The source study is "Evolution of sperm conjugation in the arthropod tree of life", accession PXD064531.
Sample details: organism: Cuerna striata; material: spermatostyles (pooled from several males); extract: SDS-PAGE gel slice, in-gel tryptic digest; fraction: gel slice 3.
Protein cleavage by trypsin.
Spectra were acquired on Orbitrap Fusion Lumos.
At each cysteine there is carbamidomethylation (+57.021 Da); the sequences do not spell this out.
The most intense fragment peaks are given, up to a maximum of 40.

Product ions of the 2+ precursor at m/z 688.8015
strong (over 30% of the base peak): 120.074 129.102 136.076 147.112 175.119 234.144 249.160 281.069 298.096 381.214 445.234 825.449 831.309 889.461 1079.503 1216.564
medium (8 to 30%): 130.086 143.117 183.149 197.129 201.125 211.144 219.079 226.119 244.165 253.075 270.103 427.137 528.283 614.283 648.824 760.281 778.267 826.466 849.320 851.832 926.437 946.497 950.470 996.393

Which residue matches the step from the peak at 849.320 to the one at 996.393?
The match is phenylalanine (F): gap 147.073, residue mass 147.068.

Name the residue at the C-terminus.
Lysine, written K.

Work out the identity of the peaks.
m/z 147.112: y1
m/z 234.144: y2
m/z 381.214: y3
m/z 528.283: y4
m/z 950.470: y8
m/z 1079.503: y9
m/z 1216.564: y10
m/z 298.096: b2
m/z 427.137: b3
m/z 849.320: b7
m/z 996.393: b8
m/z 129.102: y1-H2O
m/z 130.086: y1-NH3
m/z 760.281: b6-H2O
m/z 831.309: b7-H2O
m/z 270.103: a2
m/z 136.076: imm. Y

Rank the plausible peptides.
CHESYTAFFSK (confidence 0.99)

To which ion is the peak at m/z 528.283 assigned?
The peak at m/z 528.283 comes from y4, that is, the last 4 residues (FFSK), charge 1+.

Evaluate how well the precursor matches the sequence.
m/z calculated: 688.8006. Resulting error: +1.3 ppm.

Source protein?
Uncharacterized protein (g.13460, A0A1B6G8T2, Cuerna arida), residues 123 to 133.

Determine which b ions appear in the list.
b2, b3, b7 and b8.